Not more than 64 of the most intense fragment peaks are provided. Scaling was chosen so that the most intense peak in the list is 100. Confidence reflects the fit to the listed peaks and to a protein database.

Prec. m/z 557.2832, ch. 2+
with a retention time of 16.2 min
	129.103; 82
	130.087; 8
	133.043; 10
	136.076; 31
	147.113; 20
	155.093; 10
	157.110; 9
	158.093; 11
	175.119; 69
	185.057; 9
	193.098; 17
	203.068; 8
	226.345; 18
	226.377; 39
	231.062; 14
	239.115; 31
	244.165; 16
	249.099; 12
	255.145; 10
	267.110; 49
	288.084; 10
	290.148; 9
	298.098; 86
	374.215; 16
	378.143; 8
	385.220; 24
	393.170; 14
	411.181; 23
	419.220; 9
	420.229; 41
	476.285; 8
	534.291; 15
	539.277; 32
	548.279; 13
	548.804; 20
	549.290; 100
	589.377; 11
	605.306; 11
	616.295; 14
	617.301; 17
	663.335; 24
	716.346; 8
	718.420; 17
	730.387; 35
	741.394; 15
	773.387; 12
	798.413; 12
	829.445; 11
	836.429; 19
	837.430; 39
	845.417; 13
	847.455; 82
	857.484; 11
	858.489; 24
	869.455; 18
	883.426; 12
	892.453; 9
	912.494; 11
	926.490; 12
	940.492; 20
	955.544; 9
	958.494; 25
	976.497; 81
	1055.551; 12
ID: HEEEISTLR (prob. 0.99)
Modifications: none
Molecular formula: C46H76N14O18
Error: +5.1 ppm
Backbone bonds with an ion: 4 of 8
From protein: Keratin, type I cytoskeletal 19 (KRT19, P08727)
Taxon: Homo sapiens
Peptide ends: one end was not made by the enzyme
Residues whose order the peaks leave open: E3-I5, S6-L8
Peak labels: 847.46 y7, 976.50 y8, 175.12 y1, 267.11 b2, 239.12 a2, 958.49 y8-H2O, 548.28 prec-H2O++, 249.10 b2-H2O, 158.09 y1-NH3, 829.45 y7-H2O, 157.11 y1-H2O, 378.14 b3-H2O, 476.29 y4

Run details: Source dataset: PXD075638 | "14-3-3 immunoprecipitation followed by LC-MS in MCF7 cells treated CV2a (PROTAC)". Species sampled: Homo sapiens. Experimental condition: strain: MCF7; material: cells; extract: pan-14-3-3 immunoprecipitation. The enzyme used for digestion was trypsin. Fragmentation by HCD; spectra measured on Orbitrap Exploris 480.